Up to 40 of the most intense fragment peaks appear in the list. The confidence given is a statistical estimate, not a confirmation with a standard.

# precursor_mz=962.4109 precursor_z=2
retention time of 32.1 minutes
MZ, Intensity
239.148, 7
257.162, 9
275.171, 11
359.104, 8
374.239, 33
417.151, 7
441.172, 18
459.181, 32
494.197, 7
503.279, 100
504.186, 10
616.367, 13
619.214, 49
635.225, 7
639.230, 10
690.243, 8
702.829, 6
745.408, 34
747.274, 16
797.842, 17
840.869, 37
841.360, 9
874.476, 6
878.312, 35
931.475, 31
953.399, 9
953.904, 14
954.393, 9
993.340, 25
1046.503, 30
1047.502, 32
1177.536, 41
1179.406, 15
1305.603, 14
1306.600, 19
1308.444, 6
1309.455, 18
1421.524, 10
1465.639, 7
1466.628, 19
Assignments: [(275.17, "y2 +QK"), (374.24, "y3 +V"), (503.28, "y4 +E"), (616.37, "y5 +I"), (745.41, "y6 +E"), (931.48, "y8 +GE"), (1046.50, "y9 +D"), (1177.54, "y10 +M"), (1305.60, "y11 +Q"), (1465.64, "y12 +C[Carbamidomethyl]"), (840.87, "y14^2+ +SQ"), (459.18, "b4"), (619.21, "b5 +C[Carbamidomethyl]"), (747.27, "b6 +Q"), (878.31, "b7 +M"), (993.34, "b8 +D"), (1179.41, "b10 +GE"), (1308.44, "b11 +E"), (1421.52, "b12 +I"), (257.16, "y2-H2O"), (441.17, "b4-H2O"), (953.40, "prec-H2O^2+"), (953.90, "prec-NH3^2+"), (504.19, "int SQC[Carbamidomethyl]Q"), (1047.50, "y9 isotope"), (1306.60, "y11 isotope")]
Assignment: [Carbamidomethyl]-DASQC[Carbamidomethyl]QMDGEEIEVQK
Confidence: 75%
Precursor neutral mass: 1922.807 Da

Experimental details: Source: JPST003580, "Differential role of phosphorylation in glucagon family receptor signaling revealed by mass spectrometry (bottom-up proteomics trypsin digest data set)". The sample under study is from Homo sapiens. Sample conditions: strain: FreeStyle 293-F; material: cells; treatment: glucagon (1-29); dose: 1 µM; time: 10 min. Digestion: trypsin.